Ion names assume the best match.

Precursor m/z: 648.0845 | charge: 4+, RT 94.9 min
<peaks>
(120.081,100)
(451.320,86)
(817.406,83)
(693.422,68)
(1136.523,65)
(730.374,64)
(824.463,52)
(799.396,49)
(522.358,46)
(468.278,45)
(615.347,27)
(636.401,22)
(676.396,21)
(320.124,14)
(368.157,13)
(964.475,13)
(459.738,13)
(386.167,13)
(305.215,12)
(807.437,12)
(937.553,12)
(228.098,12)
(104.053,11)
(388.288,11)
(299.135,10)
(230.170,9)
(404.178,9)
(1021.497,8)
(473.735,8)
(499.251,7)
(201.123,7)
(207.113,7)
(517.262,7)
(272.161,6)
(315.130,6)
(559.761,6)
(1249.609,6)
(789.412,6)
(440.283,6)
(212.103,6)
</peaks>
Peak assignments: 451.320: y1 +K(tmtpro), 522.358: y2 +A, 636.401: y3 +N, 693.422: y4 +G, 824.463: y5 +M, 937.553: y6 +I, 468.278: b1 +(tmtpro)-Y, 615.347: b2 +F, 730.374: b3 +D, 817.406: b4 +S, 964.475: b5 +F, 1021.497: b6 +G, 1136.523: b7 +D, 1249.609: b8 +L, 676.396: y4-NH3, 807.437: y5-NH3, 799.396: b4-H2O, 440.283: a1, 789.412: a4, 201.123: internal-LS, 272.161: internal-SAI, 320.124: internal-FGD, 104.053: M immonium, 120.081: F immonium, 305.215: whole tag
Best candidate: (tmtpro)-YFDSFGDLSSASAIMGNAK(tmtpro) (prob. 0.99)
PTMs: a TMTpro tag on the N-terminus and a TMTpro tag on K19; Molecular formula: C103[13C]14H179N23[15N]4O36S; Theoretical neutral mass: 2588.3078 Da; Precursor mass error: +0.4 ppm; Bond coverage: 14 of 18; Observed mass: 2588.309 Da; Order not shown by the fragments: S9-A13

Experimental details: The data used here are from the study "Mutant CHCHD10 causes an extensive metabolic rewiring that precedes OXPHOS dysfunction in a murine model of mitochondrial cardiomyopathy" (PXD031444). Organism(s): Mus musculus. Conditions of this sample: material: heart. Digestion enzyme: trypsin. MS instrument: Orbitrap Fusion Lumos | fragmentation: HCD.